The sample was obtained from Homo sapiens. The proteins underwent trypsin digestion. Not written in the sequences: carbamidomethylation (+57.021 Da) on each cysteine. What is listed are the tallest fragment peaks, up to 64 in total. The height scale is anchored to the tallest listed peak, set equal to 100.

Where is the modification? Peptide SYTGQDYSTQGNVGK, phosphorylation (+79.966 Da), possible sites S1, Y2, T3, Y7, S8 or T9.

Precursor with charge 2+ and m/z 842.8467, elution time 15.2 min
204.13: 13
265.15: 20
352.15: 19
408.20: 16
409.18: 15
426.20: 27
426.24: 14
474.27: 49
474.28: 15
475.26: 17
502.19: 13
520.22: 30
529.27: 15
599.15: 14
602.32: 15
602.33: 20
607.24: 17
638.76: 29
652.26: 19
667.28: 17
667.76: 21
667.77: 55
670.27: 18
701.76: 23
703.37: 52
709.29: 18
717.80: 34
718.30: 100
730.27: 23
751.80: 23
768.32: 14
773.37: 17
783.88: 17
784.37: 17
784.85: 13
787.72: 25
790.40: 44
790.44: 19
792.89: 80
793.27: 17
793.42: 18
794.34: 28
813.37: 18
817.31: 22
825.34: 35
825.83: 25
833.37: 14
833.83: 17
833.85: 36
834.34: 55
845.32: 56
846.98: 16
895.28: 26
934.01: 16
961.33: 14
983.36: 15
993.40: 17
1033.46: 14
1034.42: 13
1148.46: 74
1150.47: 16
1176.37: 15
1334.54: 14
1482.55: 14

With the modification on Y7 there is a fit to y8 at 790.40 and b7 at 895.28; with it on S8 there is not. The signal assigned to y7 at 703.37, y8 at 790.40 and b7 at 895.28 is compatible with Y7 and not with T9. For b3 at 352.15, y11^2 at 638.76 and y10 at 1148.46, Y7 gives a match and placement on T3 gives none. Y7 is the site: SYTGQDY[+79.9663]STQGNVGK.

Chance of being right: 99%
Fragment matches:
- 204.13: y2
- 352.15: b3
- 474.27: y5
- 602.33: y6
- 638.76: y11^2
- 652.26: b6
- 667.28: y12^2
- 703.37: y7
- 709.29: y13-NH3^2
- 717.80: y13^2
- 773.37: y8-NH3
- 790.40: y8
- 833.85: prec-H2O^2
- 834.34: prec-NH3^2
- 895.28: b7
- 1148.46: y10